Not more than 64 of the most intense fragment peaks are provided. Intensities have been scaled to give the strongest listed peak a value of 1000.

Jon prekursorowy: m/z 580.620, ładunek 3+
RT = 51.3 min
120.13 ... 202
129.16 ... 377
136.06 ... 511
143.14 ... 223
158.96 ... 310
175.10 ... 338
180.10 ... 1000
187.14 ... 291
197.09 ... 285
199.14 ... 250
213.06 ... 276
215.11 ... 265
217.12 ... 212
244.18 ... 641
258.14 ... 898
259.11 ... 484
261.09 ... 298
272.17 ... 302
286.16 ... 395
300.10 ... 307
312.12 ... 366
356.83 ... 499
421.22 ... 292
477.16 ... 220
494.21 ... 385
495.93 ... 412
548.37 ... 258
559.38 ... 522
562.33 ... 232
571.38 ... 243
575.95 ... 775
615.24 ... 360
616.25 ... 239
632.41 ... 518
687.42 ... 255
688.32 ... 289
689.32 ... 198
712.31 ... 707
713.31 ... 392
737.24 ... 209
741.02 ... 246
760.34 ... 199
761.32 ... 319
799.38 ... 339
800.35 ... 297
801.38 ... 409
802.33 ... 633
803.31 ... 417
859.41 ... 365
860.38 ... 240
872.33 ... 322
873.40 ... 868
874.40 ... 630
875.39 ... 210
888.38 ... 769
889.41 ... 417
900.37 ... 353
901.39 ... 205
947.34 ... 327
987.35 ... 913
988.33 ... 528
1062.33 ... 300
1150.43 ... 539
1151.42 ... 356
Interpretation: LM(ox)DTLYSTSPH(cam)FVR (0.90)
Mods: oxidation on M2 and carbamidomethylation on H11 | Chemical formula: C77H118N20O24S | Share of listed intensity explained: 34% | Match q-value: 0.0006 | Observed mass: 1738.838 Da | Order not fixed by the main ion series: L1-M2, D3-T4, F12-V13
Peak annotations: immonium F at 120.13, immonium Y at 136.06, y1 at 175.10, b2 at 261.09, y5++ at 356.83, y3 at 421.22, b4 at 477.16, y8++ at 494.21, y9++ at 575.95, y4 at 615.24, y10++ at 632.41, y5 at 712.31, y5 13C at 713.31, y6 at 799.38, y7 at 900.37, y7 13C at 901.39, y8 at 987.35, y8 13C at 988.33, y9 at 1150.43, y9 13C at 1151.42

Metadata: Material from Exaiptasia diaphana was analysed. Experimental condition: material: host tissue fraction (symbionts removed). The sample was digested using trypsin. Fragmentation was carried out by HCD, with Orbitrap Fusion Lumos as the instrument. Fragment masses are of low resolution, good to about 0.5 m/z.